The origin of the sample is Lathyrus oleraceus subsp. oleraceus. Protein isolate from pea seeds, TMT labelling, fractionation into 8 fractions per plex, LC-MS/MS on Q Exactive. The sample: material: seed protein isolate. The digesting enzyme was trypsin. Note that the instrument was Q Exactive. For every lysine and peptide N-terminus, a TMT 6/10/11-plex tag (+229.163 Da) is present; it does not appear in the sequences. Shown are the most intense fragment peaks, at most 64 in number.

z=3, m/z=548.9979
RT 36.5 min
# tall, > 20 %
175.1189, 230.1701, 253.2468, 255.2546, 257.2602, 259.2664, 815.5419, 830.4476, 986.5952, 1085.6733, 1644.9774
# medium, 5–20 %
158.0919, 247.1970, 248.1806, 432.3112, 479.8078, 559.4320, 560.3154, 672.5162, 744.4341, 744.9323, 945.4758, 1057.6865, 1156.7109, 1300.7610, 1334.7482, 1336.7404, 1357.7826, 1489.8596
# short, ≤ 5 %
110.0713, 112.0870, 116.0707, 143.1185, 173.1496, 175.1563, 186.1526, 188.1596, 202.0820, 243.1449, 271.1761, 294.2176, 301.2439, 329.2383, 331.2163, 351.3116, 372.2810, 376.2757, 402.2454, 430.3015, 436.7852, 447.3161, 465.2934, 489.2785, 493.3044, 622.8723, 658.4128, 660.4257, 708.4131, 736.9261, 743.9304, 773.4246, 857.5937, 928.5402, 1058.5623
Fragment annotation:
immonium R-NH3 112.0870
y1-NH3 158.0919
y1 175.1189
SGG internal 202.0820
cleaved tag 230.1701
y2-NH3 271.1761
b1++ 294.2176
y4 402.2454
b4++ 436.7852
b5++ 465.2934
y5 489.2785
a1 559.4320
y6 560.3154
a2 672.5162
y9 773.4246
b3 815.5419
y10 830.4476
y11 945.4758
b6 986.5952
y12 1058.5623
b7 1085.6733
b8 1156.7109
b10 1300.7610
b11 1357.7826
precursor 1644.9774
Candidate peptides:
  KLDGGGVASGGLR 0.99
Modified residues: only the fixed ones
Molecular formula: C65[13C]8H127N19[15N]2O21
Theoretical neutral mass: 1643.9724 Da
Precursor mass error: -0.4 ppm
Matched intensity: 41%
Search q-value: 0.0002